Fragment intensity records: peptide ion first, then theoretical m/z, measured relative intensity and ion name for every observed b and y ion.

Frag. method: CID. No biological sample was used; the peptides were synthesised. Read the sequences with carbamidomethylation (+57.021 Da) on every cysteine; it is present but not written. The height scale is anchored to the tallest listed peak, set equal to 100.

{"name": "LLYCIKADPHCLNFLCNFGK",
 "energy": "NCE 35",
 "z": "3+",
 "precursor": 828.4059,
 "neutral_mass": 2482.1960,
 "peak_list": [[1858.934, 1, "b15"], [1506.698, 1, "y12"], [1371.655, 1, "b11"], [1272.586, 3, "y10"], [1211.624, 1, "b10"], [1185.563, 1, "y19^2+"], [1169.052, 1, "b19^2+"], [1140.542, 1, "b18^2+"], [1129.021, 1, "y18^2+"], [1112.556, 1, "y9"], [1074.565, 1, "b9"], [1067.008, 1, "b17^2+"], [1047.490, 1, "y17^2+"], [999.472, 1, "y8"], [977.512, 48, "b8"], [929.971, 1, "b15^2+"], [910.932, 1, "y15^2+"], [885.429, 1, "y7"], [873.429, 1, "b14^2+"], [862.486, 1, "b7"], [846.885, 1, "y14^2+"], [811.366, 1, "y13^2+"], [799.895, 1, "b13^2+"], [791.448, 1, "b6"], [753.853, 100, "y12^2+"], [742.873, 1, "b12^2+"], [738.360, 4, "y6"], [705.326, 2, "y11^2+"], [686.331, 1, "b11^2+"], [663.353, 1, "b5"], [636.797, 1, "y10^2+"], [625.276, 1, "y5"], [606.316, 1, "b10^2+"], [556.781, 1, "y9^2+"], [550.269, 1, "b4"], [500.239, 1, "y8^2+"], [489.260, 1, "b8^2+"], [465.246, 1, "y4"], [443.218, 1, "y7^2+"], [396.228, 1, "b6^2+"], [390.239, 1, "b3"], [351.203, 1, "y3"], [313.142, 1, "y5^2+"]]}

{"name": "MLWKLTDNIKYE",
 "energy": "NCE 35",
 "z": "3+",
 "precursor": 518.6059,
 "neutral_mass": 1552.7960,
 "peak_list": [[1115.592, 1, "b9"], [1002.508, 1, "b8"], [995.504, 1, "y8"], [888.465, 1, "b7"], [882.420, 1, "y7"], [781.373, 1, "y6"], [773.438, 1, "b6"], [711.885, 30, "y11^2+"], [703.879, 2, "b11^2+"], [672.390, 1, "b5"], [666.346, 3, "y5"], [655.343, 100, "y10^2+"], [622.347, 1, "b10^2+"], [562.303, 5, "y9^2+"], [559.306, 1, "b4"], [558.299, 1, "b9^2+"], [552.303, 2, "y4"], [498.256, 1, "y8^2+"], [444.736, 2, "b7^2+"], [441.714, 1, "y7^2+"], [439.219, 3, "y3"], [431.211, 1, "b3"], [391.190, 1, "y6^2+"], [387.223, 1, "b6^2+"], [336.699, 1, "b5^2+"], [333.676, 1, "y5^2+"], [311.124, 1, "y2"], [276.655, 1, "y4^2+"], [245.132, 9, "b2"], [148.060, 1, "y1"]]}

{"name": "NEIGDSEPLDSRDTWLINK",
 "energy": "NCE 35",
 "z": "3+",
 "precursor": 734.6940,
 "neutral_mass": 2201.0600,
 "peak_list": [[1586.817, 2, "y13"], [1360.722, 1, "y11"], [1313.597, 2, "b12"], [1157.496, 3, "b11"], [1132.611, 4, "y9"], [1045.579, 6, "y8"], [1044.516, 9, "y18^2+"], [955.437, 22, "b9"], [914.921, 56, "b16^2+"], [889.478, 25, "y7"], [842.353, 22, "b8"], [837.428, 100, "y14^2+"], [793.912, 61, "y13^2+"], [765.339, 17, "b14^2+"], [745.300, 22, "b7"], [729.391, 38, "y12^2+"], [714.815, 84, "b13^2+"], [673.403, 33, "y5"], [657.302, 30, "b12^2+"], [624.323, 16, "y10^2+"], [616.257, 24, "b6"], [566.809, 46, "y9^2+"], [529.225, 10, "b5"], [523.293, 4, "y8^2+"], [487.324, 10, "y4"], [445.243, 3, "y7^2+"], [414.198, 13, "b4"], [387.729, 4, "y6^2+"], [374.240, 1, "y3"], [357.177, 86, "b3"], [337.205, 1, "y5^2+"], [261.156, 11, "y2"], [244.166, 51, "y4^2+"], [244.093, 51, "b2"]]}

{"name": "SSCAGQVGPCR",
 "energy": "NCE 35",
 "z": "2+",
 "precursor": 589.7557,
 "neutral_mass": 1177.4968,
 "peak_list": [[1091.472, 1, "y10"], [1004.440, 7, "y9"], [1004.392, 7, "b10"], [844.409, 18, "y8"], [844.362, 18, "b9"], [773.372, 33, "y7"], [747.309, 12, "b8"], [716.351, 9, "y6"], [690.288, 42, "b7"], [588.292, 1, "y5"], [546.240, 3, "y10^2+"], [502.724, 37, "y9^2+"], [489.224, 100, "y4"], [463.161, 3, "b5"], [432.202, 31, "y3"], [422.708, 1, "y8^2+"], [406.139, 8, "b4"], [387.190, 1, "y7^2+"], [335.150, 5, "y2"], [335.102, 5, "b3"], [175.119, 2, "y1"], [175.071, 2, "b2"]]}

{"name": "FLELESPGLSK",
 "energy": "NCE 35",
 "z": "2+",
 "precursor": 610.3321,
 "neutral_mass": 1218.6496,
 "peak_list": [[1073.551, 3, "b10"], [1072.589, 2, "y10"], [986.519, 12, "b9"], [959.504, 100, "y9"], [873.435, 1, "b8"], [830.462, 60, "y8"], [816.414, 1, "b7"], [719.361, 13, "b6"], [717.378, 69, "y7"], [632.329, 21, "b5"], [588.335, 60, "y6"], [536.798, 4, "y10^2+"], [503.286, 23, "b4"], [501.303, 32, "y5"], [480.256, 3, "y9^2+"], [415.735, 1, "y8^2+"], [404.250, 2, "y4"], [390.202, 31, "b3"], [359.193, 1, "y7^2+"], [347.229, 1, "y3"], [261.160, 30, "b2"], [251.155, 1, "y5^2+"], [234.145, 8, "y2"]]}

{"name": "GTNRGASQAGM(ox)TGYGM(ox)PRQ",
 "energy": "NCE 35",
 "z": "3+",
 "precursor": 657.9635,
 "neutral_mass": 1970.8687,
 "peak_list": [[1425.618, 1, "b15"], [1368.596, 1, "b14"], [1205.533, 2, "b13"], [1200.514, 1, "y11"], [1148.511, 2, "b12"], [1129.476, 6, "y10"], [1072.455, 3, "y9"], [1047.464, 8, "b11"], [925.420, 29, "y8"], [913.407, 23, "b18^2+"], [907.407, 4, "y17^2+"], [900.428, 15, "b10"], [850.386, 1, "y16^2+"], [843.407, 23, "b9"], [835.357, 1, "b17^2+"], [824.372, 54, "y7"], [786.830, 90, "b16^2+"], [772.370, 23, "b8"], [772.335, 23, "y15^2+"], [767.350, 45, "y6"], [713.312, 13, "b15^2+"], [708.306, 10, "y13^2+"], [684.802, 29, "b14^2+"], [644.311, 8, "b7"], [604.287, 100, "y5"], [603.270, 35, "b13^2+"], [600.760, 14, "y11^2+"], [574.759, 25, "b12^2+"], [557.279, 28, "b6"], [547.266, 14, "y4"], [536.731, 10, "y9^2+"], [524.235, 14, "b11^2+"], [486.242, 2, "b5"], [463.213, 12, "y8^2+"], [450.718, 5, "b10^2+"], [429.220, 3, "b4"], [422.207, 4, "b9^2+"], [400.230, 77, "y3"], [386.688, 2, "b8^2+"], [384.179, 6, "y6^2+"], [303.178, 1, "y2"], [279.143, 1, "b6^2+"], [274.136, 1, "y4^2+"], [273.119, 1, "b3"]]}

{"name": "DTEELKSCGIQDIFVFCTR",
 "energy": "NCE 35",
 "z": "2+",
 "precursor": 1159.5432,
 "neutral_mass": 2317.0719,
 "peak_list": [[1972.962, 1, "y16"], [1882.889, 5, "b16"], [1843.919, 2, "y15"], [1735.821, 15, "b15"], [1730.835, 12, "y14"], [1636.752, 8, "b14"], [1602.740, 100, "y13"], [1515.708, 31, "y12"], [1489.684, 12, "b13"], [1376.600, 28, "b12"], [1355.678, 40, "y11"], [1298.656, 9, "y10"], [1261.573, 10, "b11"], [1185.572, 43, "y9"], [1133.514, 12, "b10"], [1102.030, 70, "y18^2+"], [1072.487, 2, "b18^2+"], [1057.514, 30, "y8"], [1051.506, 9, "y17^2+"], [1020.430, 3, "b9"], [986.985, 10, "y16^2+"], [963.409, 7, "b8"], [942.487, 62, "y7"], [922.463, 36, "y15^2+"], [868.414, 2, "b15^2+"], [865.921, 36, "y14^2+"], [829.403, 56, "y6"], [803.378, 12, "b7"], [758.358, 1, "y12^2+"], [745.346, 1, "b13^2+"], [716.346, 4, "b6"], [682.334, 26, "y5"], [678.342, 1, "y11^2+"], [649.832, 1, "y10^2+"], [631.290, 1, "b11^2+"], [593.290, 1, "y9^2+"], [588.251, 13, "b5"], [583.266, 40, "y4"], [567.261, 2, "b10^2+"], [510.719, 1, "b9^2+"], [475.167, 11, "b4"], [436.197, 12, "y3"], [346.124, 1, "b3"]]}

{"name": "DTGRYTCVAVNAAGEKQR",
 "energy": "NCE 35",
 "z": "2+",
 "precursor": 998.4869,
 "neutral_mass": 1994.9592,
 "peak_list": [[1821.855, 2, "b17"], [1779.892, 1, "y16"], [1722.870, 1, "y15"], [1693.796, 1, "b16"], [1566.769, 4, "y14"], [1565.701, 3, "b15"], [1436.659, 1, "b14"], [1403.706, 2, "y13"], [1379.637, 1, "b13"], [1308.600, 1, "b12"], [1302.658, 2, "y12"], [1237.563, 1, "b11"], [1142.628, 2, "y11"], [1123.520, 2, "b10"], [1043.559, 4, "y10"], [1024.452, 1, "b9"], [972.522, 3, "y9"], [953.415, 5, "b8"], [940.973, 100, "y17^2+"], [911.431, 3, "b17^2+"], [890.450, 3, "y16^2+"], [873.454, 3, "y8"], [861.939, 1, "y15^2+"], [854.346, 1, "b7"], [847.402, 1, "b16^2+"], [783.888, 1, "y14^2+"], [759.411, 2, "y7"], [702.357, 1, "y13^2+"], [694.315, 1, "b6"], [690.322, 1, "b13^2+"], [688.374, 1, "y6"], [654.804, 1, "b12^2+"], [651.833, 1, "y12^2+"], [619.285, 1, "b11^2+"], [617.337, 1, "y5"], [593.268, 1, "b5"], [562.264, 1, "b10^2+"], [560.315, 1, "y4"], [522.283, 1, "y10^2+"], [512.729, 1, "b9^2+"], [486.765, 1, "y9^2+"], [431.272, 3, "y3"], [430.204, 1, "b4"], [303.178, 1, "y2"]]}

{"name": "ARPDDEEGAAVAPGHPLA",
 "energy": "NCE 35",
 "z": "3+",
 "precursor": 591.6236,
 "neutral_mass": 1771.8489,
 "peak_list": [[1336.613, 1, "b14"], [1182.539, 1, "b12"], [1111.501, 2, "b11"], [1012.433, 12, "b10"], [960.526, 1, "y11"], [941.396, 6, "b9"], [903.505, 1, "y10"], [870.359, 1, "b8"], [851.413, 1, "y17^2+"], [842.408, 5, "b17^2+"], [832.468, 5, "y9"], [813.337, 12, "b7"], [785.866, 1, "b16^2+"], [773.363, 1, "y16^2+"], [761.430, 20, "y8"], [737.339, 6, "b15^2+"], [684.295, 2, "b6"], [668.810, 2, "b14^2+"], [667.323, 1, "y14^2+"], [662.362, 61, "y7"], [640.299, 1, "b13^2+"], [609.809, 1, "y13^2+"], [591.773, 1, "b12^2+"], [591.325, 1, "y6"], [556.254, 100, "b11^2+"], [555.252, 5, "b5"], [545.288, 1, "y12^2+"], [506.720, 74, "b10^2+"], [494.272, 3, "y5"], [471.202, 19, "b9^2+"], [452.256, 1, "y10^2+"], [440.225, 2, "b4"], [437.251, 6, "y4"], [435.683, 1, "b8^2+"], [416.737, 4, "y9^2+"], [407.172, 1, "b7^2+"], [381.219, 6, "y8^2+"], [331.685, 5, "y7^2+"], [325.198, 1, "b3"], [300.192, 6, "y3"], [296.166, 6, "y6^2+"], [278.130, 1, "b5^2+"], [228.146, 1, "b2"], [219.129, 1, "y4^2+"], [203.139, 1, "y2"]]}

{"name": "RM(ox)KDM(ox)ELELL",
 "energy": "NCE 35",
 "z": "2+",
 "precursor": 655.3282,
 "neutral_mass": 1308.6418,
 "peak_list": [[1178.554, 1, "b9"], [1153.548, 1, "y9"], [1065.470, 7, "b8"], [1006.513, 1, "y8"], [936.428, 11, "b7"], [878.418, 1, "y7"], [823.344, 5, "b6"], [763.391, 3, "y6"], [694.301, 3, "b5"], [616.355, 1, "y5"], [589.781, 100, "b9^2+"], [577.278, 2, "y9^2+"], [547.266, 11, "b4"], [533.239, 39, "b8^2+"], [503.760, 1, "y8^2+"], [487.313, 4, "y4"], [468.717, 14, "b7^2+"], [432.239, 3, "b3"], [412.175, 5, "b6^2+"], [374.229, 1, "y3"], [347.654, 2, "b5^2+"], [304.144, 3, "b2"], [245.186, 4, "y2"]]}